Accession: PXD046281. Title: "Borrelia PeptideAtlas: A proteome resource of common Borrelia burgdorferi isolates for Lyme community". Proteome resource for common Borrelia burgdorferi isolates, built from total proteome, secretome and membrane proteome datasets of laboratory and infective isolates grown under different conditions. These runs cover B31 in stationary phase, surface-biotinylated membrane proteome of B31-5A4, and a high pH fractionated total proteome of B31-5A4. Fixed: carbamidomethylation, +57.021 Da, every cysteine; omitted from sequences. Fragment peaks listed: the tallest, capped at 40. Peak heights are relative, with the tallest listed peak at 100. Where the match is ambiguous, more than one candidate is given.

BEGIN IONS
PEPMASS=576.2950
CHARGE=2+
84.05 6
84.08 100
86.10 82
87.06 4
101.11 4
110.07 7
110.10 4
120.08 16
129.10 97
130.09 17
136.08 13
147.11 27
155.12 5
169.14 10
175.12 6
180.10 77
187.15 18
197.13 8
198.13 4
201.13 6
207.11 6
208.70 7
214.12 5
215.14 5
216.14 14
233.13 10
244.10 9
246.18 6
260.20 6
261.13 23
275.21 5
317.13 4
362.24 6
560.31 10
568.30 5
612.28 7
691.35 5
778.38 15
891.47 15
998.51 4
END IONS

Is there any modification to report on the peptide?
Yes, report oxidation on M2.

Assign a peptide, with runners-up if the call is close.
IM[+15.9949]LSMGQEVK
Posterior probability: 0.99

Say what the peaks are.
| m/z | ion |
|---|---|
| 84.08 | imm(K-NH3) |
| 129.10 | y1-H2O |
| 86.10 | imm(L/I) |
| 147.11 | y1 |
| 261.13 | b2 |
| 130.09 | y1-NH3 |
| 891.47 | y8 |
| 778.38 | y7 |
| 233.13 | a2 |
| 560.31 | y5 |
| 197.13 | b2-CH4SO |
| 246.18 | y2 |
| 84.05 | imm(E-H2O) |
| 691.35 | y6 |
| 101.11 | imm(K) |
| 317.13 | int MGQ |

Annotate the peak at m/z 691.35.
Ion y6 is the peak at m/z 691.35: the last 6 residues (MGQEVK), charge 1+.